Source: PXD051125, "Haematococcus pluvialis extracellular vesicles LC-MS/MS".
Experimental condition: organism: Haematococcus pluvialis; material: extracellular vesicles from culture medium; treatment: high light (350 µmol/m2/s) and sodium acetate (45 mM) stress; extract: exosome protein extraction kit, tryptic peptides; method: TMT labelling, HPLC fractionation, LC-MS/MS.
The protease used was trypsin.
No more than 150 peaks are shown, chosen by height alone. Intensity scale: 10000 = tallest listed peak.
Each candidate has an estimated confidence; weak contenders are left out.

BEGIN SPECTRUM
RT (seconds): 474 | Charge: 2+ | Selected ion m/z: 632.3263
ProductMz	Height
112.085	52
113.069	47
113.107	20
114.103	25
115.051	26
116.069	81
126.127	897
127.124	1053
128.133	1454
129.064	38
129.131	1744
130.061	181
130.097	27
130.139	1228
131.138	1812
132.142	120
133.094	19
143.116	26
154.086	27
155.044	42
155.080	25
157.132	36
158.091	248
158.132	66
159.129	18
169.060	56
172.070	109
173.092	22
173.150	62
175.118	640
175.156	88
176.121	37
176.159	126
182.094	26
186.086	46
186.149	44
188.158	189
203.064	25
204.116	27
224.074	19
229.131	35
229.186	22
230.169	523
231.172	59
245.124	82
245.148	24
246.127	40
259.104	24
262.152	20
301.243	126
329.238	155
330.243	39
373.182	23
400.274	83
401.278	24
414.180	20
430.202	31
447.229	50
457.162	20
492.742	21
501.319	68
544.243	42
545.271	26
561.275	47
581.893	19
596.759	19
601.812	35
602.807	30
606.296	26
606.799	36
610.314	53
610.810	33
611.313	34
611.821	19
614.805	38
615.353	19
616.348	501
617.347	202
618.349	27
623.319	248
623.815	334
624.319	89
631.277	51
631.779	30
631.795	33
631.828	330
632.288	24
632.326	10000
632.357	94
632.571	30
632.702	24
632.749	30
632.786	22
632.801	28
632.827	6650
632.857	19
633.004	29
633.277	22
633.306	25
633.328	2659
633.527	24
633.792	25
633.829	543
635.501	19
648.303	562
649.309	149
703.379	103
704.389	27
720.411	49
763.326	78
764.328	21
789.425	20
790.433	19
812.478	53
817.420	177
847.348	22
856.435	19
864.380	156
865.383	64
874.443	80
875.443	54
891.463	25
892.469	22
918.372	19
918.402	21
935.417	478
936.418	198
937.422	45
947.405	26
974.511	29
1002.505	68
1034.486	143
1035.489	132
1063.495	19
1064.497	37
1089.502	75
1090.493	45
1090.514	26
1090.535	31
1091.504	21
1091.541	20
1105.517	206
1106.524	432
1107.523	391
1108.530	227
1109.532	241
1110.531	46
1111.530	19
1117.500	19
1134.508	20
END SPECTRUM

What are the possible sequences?
[TMT6plex]-VATDSNGQSR [0.99]

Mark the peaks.
mz,ion
175.118,y1
262.152,y2
447.229,y4
561.275,y5
648.303,y6
763.326,y7
864.380,y8
935.417,y9
329.238,b1
400.274,b2
501.319,b3
616.348,b4
703.379,b5
817.420,b6
874.443,b7
1002.505,b8
158.091,y1-NH3
245.124,y2-NH3
373.182,y3-NH3
430.202,y4-NH3
544.243,y5-NH3
847.348,y8-NH3
918.402,y9-NH3
856.435,b7-H2O
301.243,a1
789.425,a6
974.511,a8
623.319,prec-H2O(2+)
623.815,prec-NH3(2+)
632.326,prec(2+)
155.080,internal AT-H2O
172.070,internal NG
173.092,internal AT
186.086,internal GQ
203.064,internal DS
259.104,internal SNG
112.085,imm R-NH3
230.169,tag ion
126.127,tag reporter
127.124,tag reporter
128.133,tag reporter
129.131,tag reporter
130.139,tag reporter
131.138,tag reporter
132.142,tag reporter M+1
176.121,y1 M+1
231.172,tag ion M+1
330.243,b1 M+1
401.278,b2 M+1
617.347,b4 M+1
618.349,b4 M+2
624.319,prec-NH3(2+) M+1
649.309,y6 M+1
764.328,y7 M+1
790.433,a6 M+1
865.383,y8 M+1
875.443,b7 M+1
936.418,y9 M+1
937.422,y9 M+2

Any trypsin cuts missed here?
Zero.

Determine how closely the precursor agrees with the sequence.
Theoretical m/z = 632.3282, thus error = -3.0 ppm.

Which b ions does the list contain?
b1, b2, b3, b4, b5, b6, b7 and b8.

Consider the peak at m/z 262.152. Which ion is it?
The signal at m/z 262.152 is annotated y2: the last 2 residues (SR), charge 1+.